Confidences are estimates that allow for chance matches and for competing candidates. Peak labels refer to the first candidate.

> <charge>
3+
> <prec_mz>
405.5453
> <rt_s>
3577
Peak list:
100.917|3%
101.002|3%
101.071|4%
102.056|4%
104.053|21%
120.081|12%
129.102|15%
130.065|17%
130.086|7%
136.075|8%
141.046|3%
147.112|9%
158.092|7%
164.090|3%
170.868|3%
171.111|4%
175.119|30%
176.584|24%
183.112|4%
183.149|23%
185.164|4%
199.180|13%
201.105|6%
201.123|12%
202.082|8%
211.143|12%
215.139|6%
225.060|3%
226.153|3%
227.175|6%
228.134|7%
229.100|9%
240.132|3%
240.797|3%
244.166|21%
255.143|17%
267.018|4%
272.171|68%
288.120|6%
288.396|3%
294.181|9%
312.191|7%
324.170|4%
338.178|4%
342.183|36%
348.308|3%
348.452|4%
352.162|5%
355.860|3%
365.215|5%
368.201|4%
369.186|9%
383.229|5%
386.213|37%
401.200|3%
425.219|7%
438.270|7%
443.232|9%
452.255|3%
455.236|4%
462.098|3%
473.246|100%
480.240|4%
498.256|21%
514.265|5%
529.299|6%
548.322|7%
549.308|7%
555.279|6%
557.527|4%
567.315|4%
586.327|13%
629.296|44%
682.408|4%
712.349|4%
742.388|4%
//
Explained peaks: y1 +R = 175.119; y2 +P = 272.171; y3 +N = 386.213; y4 +S = 473.246; y5 +L = 586.327; b2 +MP = 229.100; b3 +I = 342.183; b4 +T = 443.232; b5 +A = 514.265; b6 +D = 629.296; y1-NH3 = 158.092; y2-NH3 = 255.143; y3-H2O = 368.201; y3-NH3 = 369.186; y4-H2O = 455.236; b3-H2O = 324.170; b4-H2O = 425.219; a2 = 201.105; int LS-H2O = 183.112; int PI-CO = 183.149; int LS = 201.123; int SN = 202.082; int PI = 211.143; int IT = 215.139; int TAD = 288.120; int PIT-H2O = 294.181; int PIT = 312.191; int PITA = 383.229; int ITAD = 401.200; int PITAD = 498.256; Imm-M = 104.053
Matches:
* MPITADLSNPR	98%
Molecular formula: C51H87N15O17S
Precursor error: +1.3 ppm
Share of listed intensity explained: 67%
Cleavages seen: 9 of 10
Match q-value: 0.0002
From protein: RmlD-like substrate binding domain-containing protein (AXG93_891s1020, A0A176VK98)
Species: Marchantia polymorpha
Precursor neutral mass: 1213.614 Da

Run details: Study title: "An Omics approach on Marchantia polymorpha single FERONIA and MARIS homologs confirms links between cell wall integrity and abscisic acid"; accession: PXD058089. Origin (species): Marchantia polymorpha. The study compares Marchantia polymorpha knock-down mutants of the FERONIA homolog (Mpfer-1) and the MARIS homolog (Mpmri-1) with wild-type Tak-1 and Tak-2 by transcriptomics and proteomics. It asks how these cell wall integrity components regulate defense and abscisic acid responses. Recorded for this sample: run type: fraction series; material: thallus with rhizoids; pooled conditions: Tak-1, Tak-2, Mpfer-1, Mpmri-1; extract: strong cation exchange fractionation; fraction: SCX fraction 6. Digestion of the proteins employed trypsin. Acquired on Q Exactive Plus with HCD.